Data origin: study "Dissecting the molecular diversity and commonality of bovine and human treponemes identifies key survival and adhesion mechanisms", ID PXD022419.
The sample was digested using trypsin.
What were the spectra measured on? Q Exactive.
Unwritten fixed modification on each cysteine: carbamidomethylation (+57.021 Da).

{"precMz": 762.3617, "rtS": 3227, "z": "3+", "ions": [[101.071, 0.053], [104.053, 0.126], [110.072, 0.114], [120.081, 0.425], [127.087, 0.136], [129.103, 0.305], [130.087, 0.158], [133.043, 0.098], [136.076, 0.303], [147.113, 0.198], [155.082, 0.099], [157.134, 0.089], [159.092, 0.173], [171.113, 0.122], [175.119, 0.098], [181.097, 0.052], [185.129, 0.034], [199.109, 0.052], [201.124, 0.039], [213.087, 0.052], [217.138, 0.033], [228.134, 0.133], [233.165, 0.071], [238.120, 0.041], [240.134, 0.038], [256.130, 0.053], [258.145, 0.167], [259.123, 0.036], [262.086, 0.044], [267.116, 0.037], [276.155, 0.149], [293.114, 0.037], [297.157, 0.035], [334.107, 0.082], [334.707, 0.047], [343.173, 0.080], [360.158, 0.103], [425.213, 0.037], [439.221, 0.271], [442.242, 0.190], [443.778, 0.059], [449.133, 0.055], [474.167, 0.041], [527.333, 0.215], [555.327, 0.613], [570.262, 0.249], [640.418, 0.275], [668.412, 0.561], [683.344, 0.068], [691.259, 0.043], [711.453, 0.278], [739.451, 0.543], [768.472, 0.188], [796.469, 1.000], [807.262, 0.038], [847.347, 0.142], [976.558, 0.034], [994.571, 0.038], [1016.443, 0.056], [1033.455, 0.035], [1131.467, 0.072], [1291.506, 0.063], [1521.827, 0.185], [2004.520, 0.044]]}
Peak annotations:
| m/z | ion |
|---|---|
| 147.113 | y1 +K |
| 276.155 | y2 +E |
| 439.221 | y3 +Y |
| 570.262 | y4 +M |
| 683.344 | y5 +I |
| 1016.443 | y8 +SMD |
| 1131.467 | y9 +D |
| 1291.506 | y10 +C |
| 343.173 | b3 +RGE |
| 442.242 | b4 +V |
| 555.327 | b5 +I |
| 668.412 | b6 +L |
| 334.707 | b6++ |
| 739.451 | b7 +A |
| 796.469 | b8 +G |
| 994.571 | b10 +PT |
| 129.103 | y1-H2O |
| 130.087 | y1-NH3 |
| 258.145 | y2-H2O |
| 425.213 | b4-NH3 |
| 976.558 | b10-H2O |
| 527.333 | a5 |
| 640.418 | a6 |
| 711.453 | a7 |
| 768.472 | a8 |
| 127.087 | internal GP-CO |
| 155.082 | internal GP |
| 157.134 | internal LA-CO |
| 171.113 | internal PT-CO |
| 181.097 | internal PT-H2O |
| 185.129 | internal LA |
| 199.109 | internal PT |
| 238.120 | internal GPT-H2O |
| 256.130 | internal GPT |
| 262.086 | internal TC |
| 293.114 | internal YE |
| 334.107 | internal DSM |
| 360.158 | internal MDI |
| 449.133 | internal DSMD |
| 474.167 | internal PTCD |
| 104.053 | imm. M |
| 133.043 | imm. C(cam) |
| 136.076 | imm. Y |
Peptide: RGEVILAGPTCDSMDIMYEK
Match probability: 0.99
Formula: C96H157N25O33S3; Explained intensity: 80%; Cleavages seen: 14 of 19; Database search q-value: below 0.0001; Protein match: ornithine decarboxylase (HMPREF9195_01030, A0AA87NUY9); Location: 326-345; Measured neutral mass: 2284.063 Da; Residues whose order the peaks leave open: R1-E3, P9-T10, S13-D15